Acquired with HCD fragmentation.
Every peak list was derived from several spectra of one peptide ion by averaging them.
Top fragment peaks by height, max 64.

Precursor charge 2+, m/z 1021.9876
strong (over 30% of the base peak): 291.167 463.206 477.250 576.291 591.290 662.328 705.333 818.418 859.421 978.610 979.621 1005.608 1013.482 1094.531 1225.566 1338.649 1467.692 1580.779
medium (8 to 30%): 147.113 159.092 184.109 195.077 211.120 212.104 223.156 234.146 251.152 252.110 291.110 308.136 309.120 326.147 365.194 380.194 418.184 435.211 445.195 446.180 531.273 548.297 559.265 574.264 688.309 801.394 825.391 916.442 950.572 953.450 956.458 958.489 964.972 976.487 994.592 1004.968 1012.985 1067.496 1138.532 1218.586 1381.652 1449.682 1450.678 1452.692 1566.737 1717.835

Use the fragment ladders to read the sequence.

Precursor (2+) at m/z 1021.9876: neutral mass 2041.961 Da.

Starting from water plus a proton (19.018), the y series reads from the C-terminus:
y1 147.113: +128.095 = K
y2 234.146: +87.033 = S
y3 291.167: +57.021 = G
y4 477.250: +186.083 = W
y5 591.290: +114.040 = N
y6 662.328: +71.038 = A
y7 825.391: +163.063 = Y
y8 953.450: +128.059 = Q
y9 1067.496: +114.046 = N
y10 1138.532: +71.036 = A
y11 1225.566: +87.034 = S
y12 1338.649: +113.083 = L/I
y13 1467.692: +129.043 = E
y14 1580.779: +113.087 = L/I
y15 1717.835: +137.056 = H
Delta (MH+ - last y): 325.13 = an unassigned stretch

Reading from the N-terminal end, the b series starts at a proton (1.007):
b2 212.104: +211.097 = a mass that would fit N + P
b3 326.147: +114.043 = N
b4 463.206: +137.059 = H
b5 576.291: +113.085 = L/I
b6 705.333: +129.042 = E
b7 818.418: +113.085 = L/I
b9 976.487: +158.069 = a mass that would fit A + S, or G + T
b11 1218.586: +242.099 = a mass that would fit N + Q
b12 1381.652: +163.066 = Y
b13 1452.692: +71.040 = A
b14 1566.737: +114.045 = N

That gives [211.097 Da]NHLELSANQYANWGSK; these steps do not settle the rest. Any L could be I.

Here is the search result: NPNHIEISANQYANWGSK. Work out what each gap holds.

NP weighs 211.096, for the gap of 211.097.
Calculated mass 2041.961 Da; observed 2041.961 Da.

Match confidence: 99%
Ion assignments:
- 147.11: y1
- 159.09: immonium W
- 184.11: a2
- 195.08: b2-NH3
- 212.10: b2
- 223.16: int. HI-CO
- 234.15: y2
- 251.15: int. HI
- 252.11: int. NH
- 291.17: y3
- 308.14: b3-H2O
- 309.12: b3-NH3
- 326.15: b3
- 365.19: int. NHI
- 380.19: int. HIE
- 435.21: a4
- 445.20: b4-H2O
- 446.18: b4-NH3
- 463.21: b4
- 477.25: y4
- 548.30: a5
- 559.27: b5-NH3
- 574.26: y5-NH3
- 576.29: b5
- 591.29: y5
- 662.33: y6
- 688.31: b6-NH3
- 705.33: b6
- 801.39: b7-NH3
- 818.42: b7
- 825.39: y7
- 859.42: y15(2+)
- 916.44: y16(2+)
- 953.45: y8
- 956.46: y17-NH3(2+)
- 964.97: y17(2+)
- 976.49: b9
- 1012.99: p-H2O(2+)
- 1013.48: p-NH3(2+)
- 1067.50: y9
- 1138.53: y10
- 1218.59: b11
- 1225.57: y11
- 1338.65: y12
- 1381.65: b12
- 1449.68: y13-H2O
- 1450.68: y13-H2O 13C
- 1452.69: b13
- 1467.69: y13
- 1566.74: b14
- 1580.78: y14
- 1717.84: y15